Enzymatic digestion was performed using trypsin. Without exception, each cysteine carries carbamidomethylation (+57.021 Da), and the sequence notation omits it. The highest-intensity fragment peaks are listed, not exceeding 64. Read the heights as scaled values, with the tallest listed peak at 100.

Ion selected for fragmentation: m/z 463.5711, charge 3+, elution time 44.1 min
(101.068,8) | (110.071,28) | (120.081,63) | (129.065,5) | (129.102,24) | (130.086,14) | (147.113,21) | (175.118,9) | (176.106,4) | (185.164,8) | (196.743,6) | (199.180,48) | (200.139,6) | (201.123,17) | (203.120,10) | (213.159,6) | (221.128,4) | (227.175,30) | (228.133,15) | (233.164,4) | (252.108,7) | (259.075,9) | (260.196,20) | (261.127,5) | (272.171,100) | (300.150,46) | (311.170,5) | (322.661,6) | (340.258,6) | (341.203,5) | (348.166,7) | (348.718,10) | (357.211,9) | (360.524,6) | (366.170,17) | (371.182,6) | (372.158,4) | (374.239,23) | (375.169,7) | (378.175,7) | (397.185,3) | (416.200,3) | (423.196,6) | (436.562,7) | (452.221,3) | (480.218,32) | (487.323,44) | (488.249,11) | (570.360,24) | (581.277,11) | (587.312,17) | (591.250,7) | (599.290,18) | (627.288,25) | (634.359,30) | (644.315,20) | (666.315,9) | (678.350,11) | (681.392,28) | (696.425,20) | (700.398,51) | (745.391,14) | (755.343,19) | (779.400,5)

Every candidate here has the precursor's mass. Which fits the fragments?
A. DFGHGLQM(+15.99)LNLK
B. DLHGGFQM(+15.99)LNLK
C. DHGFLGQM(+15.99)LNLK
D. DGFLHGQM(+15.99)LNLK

Answer: B
The b and y ion matches total 8 for A, 11 for B, 8 for C and 8 for D.

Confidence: near certain, 99%
Interpreted peaks: 110.071 (H immonium), 120.081 (F immonium), 129.102 (y1-H2O), 130.086 (y1-NH3), 147.113 (y1), 201.123 (a2), 252.108 (HGG internal), 260.196 (y2), 348.166 (b3-H2O), 357.211 (y3-NH3), 366.170 (b3), 374.239 (y3), 375.169 (M(+15.99)LN internal), 378.175 (b7²⁺), 423.196 (b4), 452.221 (a5), 480.218 (b5), 487.323 (y4), 570.360 (y5-CH4SO), 599.290 (a6), 627.288 (b6), 634.359 (y5), 745.391 (y6-NH3), 755.343 (b7)
Likely interfering peptide: LIIVTDPR [z=2] - 175.118 (y1), 227.175 (b2), 272.171 (y2), 340.258 (b3), 488.249 (y4), 587.312 (y5), 700.398 (y6)